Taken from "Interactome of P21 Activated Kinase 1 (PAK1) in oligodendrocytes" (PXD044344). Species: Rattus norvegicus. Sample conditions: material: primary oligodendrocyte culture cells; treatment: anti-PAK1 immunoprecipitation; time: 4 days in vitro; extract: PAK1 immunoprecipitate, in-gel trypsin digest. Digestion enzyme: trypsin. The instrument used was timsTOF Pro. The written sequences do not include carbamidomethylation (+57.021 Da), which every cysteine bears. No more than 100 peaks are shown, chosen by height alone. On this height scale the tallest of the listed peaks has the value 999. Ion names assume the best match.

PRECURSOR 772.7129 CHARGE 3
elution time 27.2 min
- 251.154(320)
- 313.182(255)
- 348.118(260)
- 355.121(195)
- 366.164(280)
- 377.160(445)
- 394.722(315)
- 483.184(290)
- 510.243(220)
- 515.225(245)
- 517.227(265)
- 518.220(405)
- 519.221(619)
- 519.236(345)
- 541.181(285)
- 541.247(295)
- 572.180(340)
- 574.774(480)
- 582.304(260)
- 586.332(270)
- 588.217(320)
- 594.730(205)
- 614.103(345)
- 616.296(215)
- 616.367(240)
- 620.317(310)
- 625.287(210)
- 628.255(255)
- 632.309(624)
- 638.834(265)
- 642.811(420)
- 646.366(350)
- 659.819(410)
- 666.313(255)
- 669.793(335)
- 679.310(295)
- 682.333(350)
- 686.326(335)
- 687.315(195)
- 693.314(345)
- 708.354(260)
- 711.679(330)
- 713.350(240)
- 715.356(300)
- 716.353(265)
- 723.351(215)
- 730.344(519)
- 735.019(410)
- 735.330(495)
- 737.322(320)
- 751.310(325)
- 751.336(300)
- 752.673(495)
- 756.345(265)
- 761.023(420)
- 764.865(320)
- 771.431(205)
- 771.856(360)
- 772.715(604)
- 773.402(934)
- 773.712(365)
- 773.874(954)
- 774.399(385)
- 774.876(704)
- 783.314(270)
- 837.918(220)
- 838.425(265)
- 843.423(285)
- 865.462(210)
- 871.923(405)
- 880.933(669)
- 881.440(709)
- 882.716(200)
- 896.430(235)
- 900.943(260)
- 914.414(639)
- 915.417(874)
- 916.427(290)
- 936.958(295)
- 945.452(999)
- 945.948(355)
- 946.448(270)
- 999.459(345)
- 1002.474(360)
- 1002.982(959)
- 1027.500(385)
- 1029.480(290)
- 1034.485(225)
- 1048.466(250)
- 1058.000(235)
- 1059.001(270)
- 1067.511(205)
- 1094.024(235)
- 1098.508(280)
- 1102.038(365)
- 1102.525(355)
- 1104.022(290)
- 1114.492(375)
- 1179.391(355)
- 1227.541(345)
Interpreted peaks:
| m/z | ion |
|---|---|
| 945.452 | y17(2+) |
| 881.440 | y16(2+) iso1 |
| 880.933 | y16(2+) |
| 772.715 | precursor(3+) |
| 659.819 | y12(2+) |
| 735.019 | y20(3+) |
| 871.923 | y16-H2O(2+) |
| 1102.038 | y20(2+) |
| 1002.474 | y18(2+) |
| 945.948 | y17(2+) iso1 |
| 394.722 | y7(2+) |
| 936.958 | y17-NH3(2+) |
| 946.448 | y17(2+) iso2 |
| 313.182 | b3 |
| 1058.000 | y19-NH3(2+) |
| 616.296 | y11(2+) |
| 625.287 | b6-H2O |
| 1067.511 | b10-H2O |
Candidate: IAQNESELISDEAQGDTALRR
Estimated confidence: 90%
Not ruled out: nothing close
Modified residues: none
Chemical formula: C94H158N30O38
Explained intensity: 20%
Backbone bonds with an ion: 7 of 20
Observed mass: 2315.117 Da
Stretches of unproven order: A2-Q3, S6-I9, D11-Q14, G15-R21